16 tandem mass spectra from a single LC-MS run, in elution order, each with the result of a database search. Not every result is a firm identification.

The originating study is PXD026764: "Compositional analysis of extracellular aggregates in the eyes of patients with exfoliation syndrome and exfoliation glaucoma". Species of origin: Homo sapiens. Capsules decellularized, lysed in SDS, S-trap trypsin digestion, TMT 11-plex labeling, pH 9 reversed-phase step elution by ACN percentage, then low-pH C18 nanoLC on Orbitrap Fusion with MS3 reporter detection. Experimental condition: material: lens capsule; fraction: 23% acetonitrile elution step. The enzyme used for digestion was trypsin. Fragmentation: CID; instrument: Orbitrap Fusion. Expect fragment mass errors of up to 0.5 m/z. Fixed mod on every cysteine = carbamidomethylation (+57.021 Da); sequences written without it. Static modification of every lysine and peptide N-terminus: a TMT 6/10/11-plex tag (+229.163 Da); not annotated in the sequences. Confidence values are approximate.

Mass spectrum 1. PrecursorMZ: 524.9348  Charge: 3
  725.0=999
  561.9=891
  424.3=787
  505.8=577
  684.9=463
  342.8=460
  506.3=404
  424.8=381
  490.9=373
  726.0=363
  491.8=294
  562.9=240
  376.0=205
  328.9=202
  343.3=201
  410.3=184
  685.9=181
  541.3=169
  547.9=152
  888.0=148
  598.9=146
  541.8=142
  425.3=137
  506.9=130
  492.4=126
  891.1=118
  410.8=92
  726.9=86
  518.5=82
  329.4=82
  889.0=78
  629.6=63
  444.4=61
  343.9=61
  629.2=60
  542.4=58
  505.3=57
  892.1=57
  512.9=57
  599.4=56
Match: GTCHYYAN[+0.9840]K (confident)
Molecular formula: C64[13C]8H107N15[15N]2O20S
Theoretical neutral mass: 1571.7808 Da
Observed mass: 1571.783 Da
Fragment annotation:
- 725.0: y4
- 561.9: y3
- 424.3: b5^2
- 505.8: b6^2
- 684.9: b4
- 342.8: b4^2
- 490.9: y2
- 726.0: y4+i
- 562.9: y3+i
- 376.0: y1
- 685.9: b4+i
- 541.3: b7^2
- 547.9: b3
- 888.0: y5
- 598.9: b8^2
- 518.5: precursor-H2O^3
- 889.0: y5+i
- 444.4: y5^2
- 512.9: y6^2

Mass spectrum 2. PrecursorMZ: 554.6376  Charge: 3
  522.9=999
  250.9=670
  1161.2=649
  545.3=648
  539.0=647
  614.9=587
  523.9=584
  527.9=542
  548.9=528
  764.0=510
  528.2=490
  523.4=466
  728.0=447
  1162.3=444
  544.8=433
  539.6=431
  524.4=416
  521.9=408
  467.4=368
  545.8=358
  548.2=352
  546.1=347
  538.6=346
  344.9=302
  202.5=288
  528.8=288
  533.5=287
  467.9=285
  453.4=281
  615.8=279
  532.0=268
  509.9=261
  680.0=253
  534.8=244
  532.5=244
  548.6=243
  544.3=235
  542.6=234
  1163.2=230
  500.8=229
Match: RN[+0.9840]ANTFISPQQR (possible); RNANTFISPQQR at M+1 (unlikely); RNAN[+0.9840]TFISPQQR (unlikely); R[+0.9840]NANTFISPQQR (unlikely)
Observed mass: 1660.891 Da
Fragment annotation (best match):
- 250.9: b2^2
- 1161.2: y10
- 545.3: y9^2
- 614.9: y5
- 527.9: y4
- 728.0: y6
- 1162.3: y10+i
- 467.4: b6^2
- 548.2: precursor-H2O^3
- 615.8: y5+i
- 509.9: y4-H2O
- 680.0: b10^2

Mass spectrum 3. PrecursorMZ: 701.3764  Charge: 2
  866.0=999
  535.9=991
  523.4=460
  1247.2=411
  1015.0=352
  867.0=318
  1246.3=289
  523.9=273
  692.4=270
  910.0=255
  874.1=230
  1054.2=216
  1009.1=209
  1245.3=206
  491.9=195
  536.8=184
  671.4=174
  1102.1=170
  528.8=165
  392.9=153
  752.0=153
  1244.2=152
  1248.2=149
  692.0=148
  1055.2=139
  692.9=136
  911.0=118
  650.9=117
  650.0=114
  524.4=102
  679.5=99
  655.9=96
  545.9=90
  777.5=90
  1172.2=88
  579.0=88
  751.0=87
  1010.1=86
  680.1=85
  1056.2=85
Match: YVSATN[+0.9840]CK (probable)
Molecular formula: C55[13C]8H102N12[15N]2O19S
Theoretical neutral mass: 1400.7375 Da
Observed mass: 1400.738 Da
Fragment annotation:
- 866.0: b6
- 535.9: y2
- 867.0: b6+i
- 910.0: y6
- 1009.1: y7 or b7-NH3
- 491.9: b2
- 536.8: y2+i
- 392.9: b1
- 752.0: y4
- 692.0: precursor-H2O^2
- 911.0: y6+i
- 650.9: y3
- 650.0: b4
- 579.0: b3
- 751.0: b5

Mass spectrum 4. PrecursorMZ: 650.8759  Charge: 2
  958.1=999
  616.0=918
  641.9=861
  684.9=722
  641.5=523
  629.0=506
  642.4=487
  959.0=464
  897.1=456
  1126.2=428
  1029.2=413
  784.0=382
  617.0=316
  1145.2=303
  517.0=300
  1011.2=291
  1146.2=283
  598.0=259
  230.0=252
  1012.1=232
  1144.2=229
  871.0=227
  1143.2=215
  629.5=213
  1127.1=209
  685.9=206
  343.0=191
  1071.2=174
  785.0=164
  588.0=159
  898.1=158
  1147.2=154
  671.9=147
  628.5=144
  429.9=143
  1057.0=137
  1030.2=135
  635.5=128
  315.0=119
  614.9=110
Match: ISSVPAINN[+0.9840]R (probable)
Molecular formula: C53[13C]4H98N15[15N]O18
Theoretical neutral mass: 1299.7350 Da
Observed mass: 1299.737 Da
Fragment annotation:
- 958.1: y9
- 616.0: b4
- 641.9: precursor-H2O^2
- 684.9: y6
- 959.0: y9+i
- 897.1: b7
- 1126.2: b9
- 784.0: y7
- 617.0: b4+i
- 517.0: b3 or y4
- 1011.2: b8
- 598.0: b4-H2O
- 1012.1: b8+i
- 871.0: y8
- 1127.1: b9+i
- 685.9: y6+i
- 343.0: b1 or y6^2
- 785.0: y7+i
- 588.0: y5 or a4
- 898.1: b7+i
- 429.9: b2

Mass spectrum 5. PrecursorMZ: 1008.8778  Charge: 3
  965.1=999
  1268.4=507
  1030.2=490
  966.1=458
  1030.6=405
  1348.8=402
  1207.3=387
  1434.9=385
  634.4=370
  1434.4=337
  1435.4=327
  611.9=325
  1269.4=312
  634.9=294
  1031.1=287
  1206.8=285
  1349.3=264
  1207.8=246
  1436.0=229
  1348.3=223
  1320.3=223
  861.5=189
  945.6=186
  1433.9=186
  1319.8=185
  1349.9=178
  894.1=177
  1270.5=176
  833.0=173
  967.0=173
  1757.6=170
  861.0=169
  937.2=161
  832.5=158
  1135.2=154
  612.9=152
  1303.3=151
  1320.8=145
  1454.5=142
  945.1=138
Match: VGPP[+15.9949]GP[+15.9949]AGAP[+15.9949]GPAGPLGEP[+15.9949]GKEGPP[+15.9949]GLR (unlikely); VGP[+15.9949]P[+15.9949]GPAGAP[+15.9949]GPAGPLGEP[+15.9949]GKEGPP[+15.9949]GLR (unlikely)
Observed mass: 3023.612 Da
Fragment annotation (best match):
- 965.1: b9
- 1268.4: y10
- 1030.2: y19^2
- 966.1: b9+i
- 1348.8: y27^2
- 1207.3: b22^2
- 634.4: y10^2
- 611.9: y6
- 1269.4: y10+i
- 1320.3: y26^2
- 861.5: y15^2
- 945.6: y17^2
- 894.1: b8
- 833.0: y14^2
- 937.2: a9 or y17-NH3^2
- 1135.2: b11
- 612.9: y6+i
- 1303.3: b13
- 1454.5: y12

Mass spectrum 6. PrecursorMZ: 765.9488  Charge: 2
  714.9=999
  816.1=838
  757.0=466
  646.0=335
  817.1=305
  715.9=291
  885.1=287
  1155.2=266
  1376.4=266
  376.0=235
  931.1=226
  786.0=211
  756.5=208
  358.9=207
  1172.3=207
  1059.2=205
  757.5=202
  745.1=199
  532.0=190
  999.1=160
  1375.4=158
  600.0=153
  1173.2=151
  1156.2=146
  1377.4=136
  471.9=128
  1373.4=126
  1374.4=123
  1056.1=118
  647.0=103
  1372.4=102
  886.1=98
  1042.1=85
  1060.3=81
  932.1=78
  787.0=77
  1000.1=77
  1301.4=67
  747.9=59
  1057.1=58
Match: EIQN[+0.9840]AVNGVK (confident)
Molecular formula: C61[13C]8H117N15[15N]2O21
Theoretical neutral mass: 1529.8819 Da
Observed mass: 1529.883 Da
Fragment annotation:
- 714.9: b4
- 816.1: y6
- 757.0: precursor-H2O^2
- 646.0: y4
- 817.1: y6+i
- 715.9: b4+i
- 885.1: b6
- 1155.2: b9
- 376.0: y1
- 931.1: y7
- 786.0: b5
- 358.9: b1
- 1172.3: y9
- 1059.2: y8
- 745.1: y5
- 532.0: y3
- 999.1: b7
- 600.0: b3
- 1173.2: y9+i
- 1156.2: b9+i
- 471.9: b2
- 1056.1: b8
- 647.0: y4+i
- 886.1: b6+i
- 1042.1: y8-NH3
- 1060.3: y8+i
- 932.1: y7+i
- 787.0: b5+i
- 1000.1: b7+i
- 1057.1: b8+i

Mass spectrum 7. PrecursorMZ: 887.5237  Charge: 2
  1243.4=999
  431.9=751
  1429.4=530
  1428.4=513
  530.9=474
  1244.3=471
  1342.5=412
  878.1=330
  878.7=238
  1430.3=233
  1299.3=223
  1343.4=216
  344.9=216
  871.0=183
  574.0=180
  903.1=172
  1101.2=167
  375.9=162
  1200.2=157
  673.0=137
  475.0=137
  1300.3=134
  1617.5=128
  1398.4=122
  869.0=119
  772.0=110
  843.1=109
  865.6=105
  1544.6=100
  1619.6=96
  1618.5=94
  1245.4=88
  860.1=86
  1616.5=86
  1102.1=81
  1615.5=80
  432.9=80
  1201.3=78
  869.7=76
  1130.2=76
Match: SDVPSGVTEVVVK (confident)
Molecular formula: C73[13C]8H138N16[15N]2O25
Theoretical neutral mass: 1773.0290 Da
Observed mass: 1773.033 Da
Fragment annotation:
- 1243.4: y10
- 431.9: b2
- 530.9: b3
- 1244.3: y10+i
- 1342.5: y11
- 878.1: precursor-H2O^2
- 1299.3: b11
- 1343.4: y11+i
- 871.0: b7
- 574.0: y3
- 903.1: y6
- 1101.2: b9
- 375.9: y1
- 1200.2: b10
- 673.0: y4
- 475.0: y2
- 1300.3: b11+i
- 1398.4: b12
- 772.0: b6
- 843.1: a7
- 1102.1: b9+i
- 432.9: b2+i
- 1201.3: b10+i

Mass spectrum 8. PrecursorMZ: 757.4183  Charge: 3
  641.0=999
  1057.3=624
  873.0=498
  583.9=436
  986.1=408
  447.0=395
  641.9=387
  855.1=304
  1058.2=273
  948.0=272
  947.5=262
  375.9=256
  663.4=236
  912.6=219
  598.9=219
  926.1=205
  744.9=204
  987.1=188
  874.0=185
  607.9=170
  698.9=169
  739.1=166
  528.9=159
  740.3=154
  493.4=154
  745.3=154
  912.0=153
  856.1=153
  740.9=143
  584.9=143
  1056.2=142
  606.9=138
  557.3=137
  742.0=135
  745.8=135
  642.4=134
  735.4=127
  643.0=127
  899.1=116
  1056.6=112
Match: DQ[+0.9840]ASQLLAGTEATLGHAK (possible); DQASQ[+0.9840]LLAGTEATLGHAK (unlikely); DQASQLLAGTEATLGHAK at M+1 (unlikely)
Observed mass: 2269.233 Da
Fragment annotation (best match):
- 641.0: y4
- 1057.3: b8
- 873.0: b6
- 583.9: y3
- 986.1: b7
- 447.0: y2
- 641.9: y4+i
- 855.1: y6
- 1058.2: b8+i
- 947.5: b17^2
- 375.9: y1
- 912.6: b16^2
- 926.1: y7
- 987.1: b7+i
- 874.0: b6+i
- 607.9: b10^2
- 698.9: y12^2 or b12-H2O^2
- 584.9: y3+i
- 606.9: y10^2
- 557.3: b9^2
- 642.4: y11^2 or y17^3
- 899.1: y16^2

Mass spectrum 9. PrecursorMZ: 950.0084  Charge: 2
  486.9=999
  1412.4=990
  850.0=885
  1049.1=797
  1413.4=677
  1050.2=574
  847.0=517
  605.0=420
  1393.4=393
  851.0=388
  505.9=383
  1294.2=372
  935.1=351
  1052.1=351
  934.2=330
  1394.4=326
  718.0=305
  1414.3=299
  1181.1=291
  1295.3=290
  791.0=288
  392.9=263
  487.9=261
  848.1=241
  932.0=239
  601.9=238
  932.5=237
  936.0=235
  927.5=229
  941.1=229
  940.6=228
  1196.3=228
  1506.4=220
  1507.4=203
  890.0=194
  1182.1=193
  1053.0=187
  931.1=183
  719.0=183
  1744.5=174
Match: YIVLESDFTN[+0.9840]NVVR (probable)
Molecular formula: C83[13C]4H136N19[15N]O27
Theoretical neutral mass: 1897.9988 Da
Observed mass: 1898.002 Da
Fragment annotation:
- 486.9: y4
- 1412.4: b10
- 850.0: y7
- 1049.1: b7
- 1413.4: b10+i
- 1050.2: b7+i
- 847.0: b5
- 605.0: b3
- 1393.4: y12
- 851.0: y7+i
- 505.9: b2
- 1294.2: y11
- 1052.1: y9
- 934.2: b6
- 1394.4: y12+i
- 718.0: b4
- 1181.1: y10
- 1295.3: y11+i
- 392.9: b1
- 848.1: b5+i
- 601.9: y5
- 940.6: precursor-H2O^2
- 1196.3: b8
- 1506.4: y13
- 1507.4: y13+i
- 1182.1: y10+i
- 1053.0: y9+i
- 719.0: b4+i

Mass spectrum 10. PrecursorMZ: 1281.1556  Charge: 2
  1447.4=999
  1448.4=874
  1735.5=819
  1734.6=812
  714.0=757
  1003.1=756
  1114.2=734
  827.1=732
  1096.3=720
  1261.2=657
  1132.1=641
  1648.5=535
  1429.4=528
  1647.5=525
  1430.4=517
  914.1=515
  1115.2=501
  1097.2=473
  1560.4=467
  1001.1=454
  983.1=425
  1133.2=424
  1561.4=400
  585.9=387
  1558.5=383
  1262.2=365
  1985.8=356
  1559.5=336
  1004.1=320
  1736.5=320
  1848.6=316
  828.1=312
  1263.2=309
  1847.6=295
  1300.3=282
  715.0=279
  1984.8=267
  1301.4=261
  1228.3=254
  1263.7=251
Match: VQEQLSSLWEENQALATQ[+0.9840]TR (likely); VQEQLSSLWEENQ[+0.9840]ALATQTR (unlikely); VQEQLSSLWEEN[+0.9840]QALATQTR (unlikely)
Observed mass: 2560.297 Da
Fragment annotation (best match):
- 1447.4: y12
- 1448.4: y12+i
- 1735.5: y15+i
- 1734.6: y15
- 714.0: b4
- 1003.1: y9
- 1114.2: b8
- 827.1: b5
- 1096.3: b8-H2O
- 1261.2: y11
- 1132.1: y10
- 1648.5: y14+i
- 1429.4: b10
- 1647.5: y14
- 1430.4: b10+i
- 914.1: b6
- 1115.2: b8+i
- 1097.2: b8-H2O+i
- 1560.4: y13
- 1001.1: b7
- 983.1: b7-H2O
- 1133.2: y10+i
- 1561.4: y13+i
- 585.9: b3
- 1558.5: b11
- 1262.2: y11+i
- 1985.8: b15+i
- 1559.5: b11+i
- 1004.1: y9+i
- 1848.6: y16+i
- 828.1: b5+i
- 1847.6: y16
- 1300.3: b9
- 715.0: b4+i
- 1984.8: b15
- 1301.4: b9+i

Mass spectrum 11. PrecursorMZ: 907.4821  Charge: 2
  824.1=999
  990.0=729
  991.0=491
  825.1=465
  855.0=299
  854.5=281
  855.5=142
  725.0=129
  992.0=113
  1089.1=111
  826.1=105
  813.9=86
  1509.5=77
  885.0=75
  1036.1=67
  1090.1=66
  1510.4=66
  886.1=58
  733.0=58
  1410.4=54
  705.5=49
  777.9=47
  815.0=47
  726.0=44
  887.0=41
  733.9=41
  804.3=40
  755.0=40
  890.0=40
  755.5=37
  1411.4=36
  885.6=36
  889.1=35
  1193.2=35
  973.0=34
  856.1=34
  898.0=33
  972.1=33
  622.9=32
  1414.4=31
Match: GLPDLVPDPNYVQAS (likely)
Observed mass: 1812.950 Da
Fragment annotation:
- 824.1: b6
- 990.0: y9
- 991.0: y9+i
- 825.1: b6+i
- 725.0: b5
- 1089.1: y10
- 1036.1: b8
- 1090.1: y10+i
- 1410.4: b11
- 777.9: y7
- 726.0: b5+i
- 1411.4: b11+i
- 973.0: y9-NH3
- 972.1: y9-H2O
- 1414.4: y13

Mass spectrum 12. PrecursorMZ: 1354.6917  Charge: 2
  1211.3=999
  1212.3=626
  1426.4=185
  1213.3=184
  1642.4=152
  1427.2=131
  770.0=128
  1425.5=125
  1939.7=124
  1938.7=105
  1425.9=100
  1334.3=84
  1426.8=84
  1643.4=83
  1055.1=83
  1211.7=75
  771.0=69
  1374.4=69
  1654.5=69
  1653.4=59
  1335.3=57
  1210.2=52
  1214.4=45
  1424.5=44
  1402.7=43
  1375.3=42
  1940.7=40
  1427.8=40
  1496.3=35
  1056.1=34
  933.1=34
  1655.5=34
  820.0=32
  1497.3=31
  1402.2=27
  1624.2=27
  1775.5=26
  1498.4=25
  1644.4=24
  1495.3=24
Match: AGLYGEIGATGDFGDIGDTINLPGR (possible)
Observed mass: 2707.369 Da
Fragment annotation:
- 770.0: y7
- 1939.7: b18+i
- 1938.7: b18
- 1334.3: b12
- 1055.1: y10
- 771.0: y7+i
- 1374.4: y13
- 1654.5: b15+i
- 1653.4: b15
- 1335.3: b12+i
- 1210.2: y12-NH3
- 1375.3: y13+i
- 1056.1: y10+i
- 933.1: b7
- 820.0: b6
- 1775.5: y18

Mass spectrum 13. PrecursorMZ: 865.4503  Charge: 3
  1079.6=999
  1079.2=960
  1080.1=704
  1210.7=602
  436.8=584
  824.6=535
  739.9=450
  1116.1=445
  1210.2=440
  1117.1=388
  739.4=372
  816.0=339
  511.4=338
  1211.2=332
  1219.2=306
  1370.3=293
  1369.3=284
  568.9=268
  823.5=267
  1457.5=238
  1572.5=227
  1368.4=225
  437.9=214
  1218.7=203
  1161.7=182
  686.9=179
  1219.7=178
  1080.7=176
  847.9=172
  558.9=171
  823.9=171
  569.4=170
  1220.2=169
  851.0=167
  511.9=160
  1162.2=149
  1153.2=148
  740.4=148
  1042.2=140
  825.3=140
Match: DTLQEANDILN[+0.9840]N[+0.9840]LKDFDR (possible); DTLQEAN[+0.9840]DILNN[+0.9840]LKDFDR (unlikely); DTLQEAN[+0.9840]DILN[+0.9840]NLKDFDR (unlikely)
Observed mass: 2593.329 Da
Fragment annotation (best match):
- 1079.6: b15^2
- 1210.7: b17^2
- 436.8: y3
- 739.9: y10^2
- 1116.1: b8
- 1117.1: b8+i
- 816.0: b5
- 511.4: y6^2
- 568.9: y7^2
- 1457.5: b11
- 1572.5: b12
- 437.9: y3+i
- 558.9: b3
- 1153.2: b16^2

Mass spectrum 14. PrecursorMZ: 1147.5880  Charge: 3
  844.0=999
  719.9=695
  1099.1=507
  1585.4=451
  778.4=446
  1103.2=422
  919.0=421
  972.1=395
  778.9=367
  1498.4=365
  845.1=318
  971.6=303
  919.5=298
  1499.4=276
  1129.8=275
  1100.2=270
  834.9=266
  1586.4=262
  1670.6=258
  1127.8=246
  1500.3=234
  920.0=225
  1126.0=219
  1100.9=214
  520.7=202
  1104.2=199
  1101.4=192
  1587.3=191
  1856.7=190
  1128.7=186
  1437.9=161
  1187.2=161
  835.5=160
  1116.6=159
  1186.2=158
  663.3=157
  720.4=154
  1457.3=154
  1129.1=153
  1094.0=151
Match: AN[+0.9840]N[+0.9840]NIDALEASIVISVSPSAGSPSAPGSSMPIR (unlikely); AN[+0.9840]NN[+0.9840]IDALEASIVISVSPSAGSPSAPGSSMPIR (unlikely); ANN[+0.9840]N[+0.9840]IDALEASIVISVSPSAGSPSAPGSSMPIR (unlikely)
Observed mass: 3439.742 Da
Fragment annotation (best match):
- 844.0: y8
- 1099.1: y11
- 1585.4: y17
- 972.1: b17^2
- 778.9: b13^2
- 1498.4: y16
- 845.1: y8+i
- 919.5: b16-H2O^2
- 1499.4: y16+i
- 1100.2: y11+i
- 1586.4: y17+i
- 1127.8: y24^2 or b21^2
- 1186.2: b9 or y12
- 1457.3: b12

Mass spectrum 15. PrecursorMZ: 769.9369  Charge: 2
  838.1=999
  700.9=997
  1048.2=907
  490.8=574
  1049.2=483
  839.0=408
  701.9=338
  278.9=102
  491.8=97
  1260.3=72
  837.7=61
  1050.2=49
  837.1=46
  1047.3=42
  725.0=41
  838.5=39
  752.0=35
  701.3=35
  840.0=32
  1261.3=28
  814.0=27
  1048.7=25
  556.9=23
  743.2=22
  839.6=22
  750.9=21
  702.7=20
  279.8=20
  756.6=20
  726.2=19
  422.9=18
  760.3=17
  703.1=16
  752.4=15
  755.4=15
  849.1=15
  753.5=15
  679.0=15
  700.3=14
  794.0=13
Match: unassigned
Observed mass: 1537.859 Da

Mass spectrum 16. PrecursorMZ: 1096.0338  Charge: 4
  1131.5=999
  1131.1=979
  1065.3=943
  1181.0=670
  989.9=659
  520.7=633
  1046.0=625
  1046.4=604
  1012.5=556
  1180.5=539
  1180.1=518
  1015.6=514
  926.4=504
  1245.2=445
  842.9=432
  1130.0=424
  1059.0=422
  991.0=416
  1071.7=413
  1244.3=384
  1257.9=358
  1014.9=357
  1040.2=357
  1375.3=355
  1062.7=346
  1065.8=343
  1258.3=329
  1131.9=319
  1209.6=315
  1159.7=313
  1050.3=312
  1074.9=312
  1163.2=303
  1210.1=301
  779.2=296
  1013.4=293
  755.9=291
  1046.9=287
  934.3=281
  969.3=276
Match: not identified
Observed mass: 4380.106 Da